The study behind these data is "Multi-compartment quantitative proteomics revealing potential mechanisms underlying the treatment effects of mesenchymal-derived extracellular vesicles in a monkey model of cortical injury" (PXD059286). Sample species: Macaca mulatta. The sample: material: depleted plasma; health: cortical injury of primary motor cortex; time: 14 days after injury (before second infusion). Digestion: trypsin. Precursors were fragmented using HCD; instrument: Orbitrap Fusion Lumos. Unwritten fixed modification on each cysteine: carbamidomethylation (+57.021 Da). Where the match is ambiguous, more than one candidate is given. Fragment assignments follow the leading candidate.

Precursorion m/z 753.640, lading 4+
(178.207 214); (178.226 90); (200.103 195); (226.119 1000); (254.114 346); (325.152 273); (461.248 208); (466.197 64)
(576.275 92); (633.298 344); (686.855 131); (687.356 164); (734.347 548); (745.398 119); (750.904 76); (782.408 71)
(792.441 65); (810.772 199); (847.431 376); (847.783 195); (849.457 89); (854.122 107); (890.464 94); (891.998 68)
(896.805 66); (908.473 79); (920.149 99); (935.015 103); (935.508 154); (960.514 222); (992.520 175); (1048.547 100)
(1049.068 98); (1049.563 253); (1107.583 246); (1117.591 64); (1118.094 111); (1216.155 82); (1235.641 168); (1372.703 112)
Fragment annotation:
461.248,y(4)
576.275,y(5) +D
633.298,y(6) +G
734.347,y(7) +T
847.431,y(8) +L
960.514,y(9) +L
1107.583,y(10) +F
1235.641,y(11) +Q
1372.703,y(12) +H
686.855,y(12)(2+)
750.904,y(13)(2+) +K
935.015,y(17)(2+)
992.520,y(18)(2+) +D
1049.068,y(19)(2+) +L
1117.591,y(20)(2+) +H
745.398,y(20)(3+)
810.772,y(22)(3+) +PV
920.149,y(25)(3+) +AQE
254.114,b(3) +N[-17.0265]GV
325.152,b(4) +A
226.119,a(3)
200.103,int AQ
687.356,y(12)(2+) iso1
1118.094,y(20)(2+) iso1
Candidate: N[-17.0265]GVAQEPVHLDSPAIKHQFLLTGDTQGR
Estimated confidence: 0.70
Observed mass: 3010.531 Da